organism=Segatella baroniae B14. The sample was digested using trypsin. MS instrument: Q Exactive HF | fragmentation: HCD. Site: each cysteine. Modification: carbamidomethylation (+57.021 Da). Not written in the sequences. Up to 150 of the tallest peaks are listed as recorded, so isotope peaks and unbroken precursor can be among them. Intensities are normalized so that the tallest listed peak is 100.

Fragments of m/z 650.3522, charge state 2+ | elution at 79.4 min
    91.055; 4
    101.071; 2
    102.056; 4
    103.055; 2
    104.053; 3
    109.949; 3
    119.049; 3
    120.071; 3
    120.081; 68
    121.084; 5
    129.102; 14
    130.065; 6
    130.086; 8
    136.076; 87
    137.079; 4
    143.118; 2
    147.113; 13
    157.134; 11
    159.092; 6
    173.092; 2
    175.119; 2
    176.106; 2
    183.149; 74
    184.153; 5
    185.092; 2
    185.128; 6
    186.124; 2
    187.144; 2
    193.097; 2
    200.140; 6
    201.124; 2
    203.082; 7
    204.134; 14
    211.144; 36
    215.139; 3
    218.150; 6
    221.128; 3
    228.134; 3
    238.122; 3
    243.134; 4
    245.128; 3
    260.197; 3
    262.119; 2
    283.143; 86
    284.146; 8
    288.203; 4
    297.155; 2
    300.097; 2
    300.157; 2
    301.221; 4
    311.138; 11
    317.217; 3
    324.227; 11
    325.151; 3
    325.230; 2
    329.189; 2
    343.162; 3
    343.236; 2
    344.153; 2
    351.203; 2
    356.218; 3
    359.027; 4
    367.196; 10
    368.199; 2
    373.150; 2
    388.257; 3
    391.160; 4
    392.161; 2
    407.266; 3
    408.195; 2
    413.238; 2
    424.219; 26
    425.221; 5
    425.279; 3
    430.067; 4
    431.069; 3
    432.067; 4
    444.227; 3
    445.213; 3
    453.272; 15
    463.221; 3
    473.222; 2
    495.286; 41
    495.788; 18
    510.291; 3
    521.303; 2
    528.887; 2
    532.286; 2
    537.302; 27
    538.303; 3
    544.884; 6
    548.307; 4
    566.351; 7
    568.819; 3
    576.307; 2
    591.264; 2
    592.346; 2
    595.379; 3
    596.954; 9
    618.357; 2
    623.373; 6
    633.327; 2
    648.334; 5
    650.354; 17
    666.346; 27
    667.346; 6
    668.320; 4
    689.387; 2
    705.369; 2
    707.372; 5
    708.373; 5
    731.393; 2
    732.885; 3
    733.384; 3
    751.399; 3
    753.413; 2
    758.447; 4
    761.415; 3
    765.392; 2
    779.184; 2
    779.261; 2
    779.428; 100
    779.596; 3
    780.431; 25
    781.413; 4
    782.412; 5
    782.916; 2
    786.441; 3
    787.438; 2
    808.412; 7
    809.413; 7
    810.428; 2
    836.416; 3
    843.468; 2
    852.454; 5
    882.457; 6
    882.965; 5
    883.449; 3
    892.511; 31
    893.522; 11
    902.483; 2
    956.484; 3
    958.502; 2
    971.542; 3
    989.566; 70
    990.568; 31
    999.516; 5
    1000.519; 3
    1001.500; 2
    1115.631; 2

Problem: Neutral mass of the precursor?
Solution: Take the m/z, subtract 1.00728, multiply what remains by 2, and you get 1298.690 Da.

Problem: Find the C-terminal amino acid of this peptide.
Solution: Residue: lysine (K).

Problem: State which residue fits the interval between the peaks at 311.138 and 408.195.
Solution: Gap of 97.057 observed, consistent with residue mass 97.053 for proline (P).

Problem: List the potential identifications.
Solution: YFPILELGYGK (confidence 99%)

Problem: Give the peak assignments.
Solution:
779.428: y7
136.076: imm(Y)
283.143: a2
183.149: PI-CO internal
989.566: y9
120.081: imm(F)
495.286: y9++
211.144: PI internal
990.568: y9 iso1
892.511: y8
666.346: y6
537.302: y5
424.219: y4
780.431: y7 iso1
495.788: y9++ iso1
650.354: p++
453.272: PILE internal
129.102: y1-H2O
204.134: y2
147.113: y1
324.227: PIL internal
893.522: y8 iso1
311.138: b2
367.196: y3
284.146: a2 iso1
130.086: y1-NH3
566.351: PILEL internal
623.373: PILELG internal
667.346: y6 iso1
425.221: y4 iso1
121.084: imm(F) iso1
648.334: y6-H2O
184.153: PI-CO internal iso1
243.134: LE internal
137.079: imm(Y) iso1
102.056: imm(E)
463.221: ELGY internal
215.139: LE-CO internal
538.303: y5 iso1
356.218: ILE internal
761.415: y7-H2O
568.819: y10++
245.128: FP internal
408.195: b3
413.238: LELG internal
186.124: y2-H2O
300.157: ELG internal
325.230: PIL internal iso1
368.199: y3 iso1

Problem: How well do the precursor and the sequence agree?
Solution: That is an error of -0.9 ppm, since the calculated m/z is 650.3528.

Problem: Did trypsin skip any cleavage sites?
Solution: No missed sites.

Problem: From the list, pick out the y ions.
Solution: y1, y2, y3, y4, y5, y6, y7, y8, y9 and y10.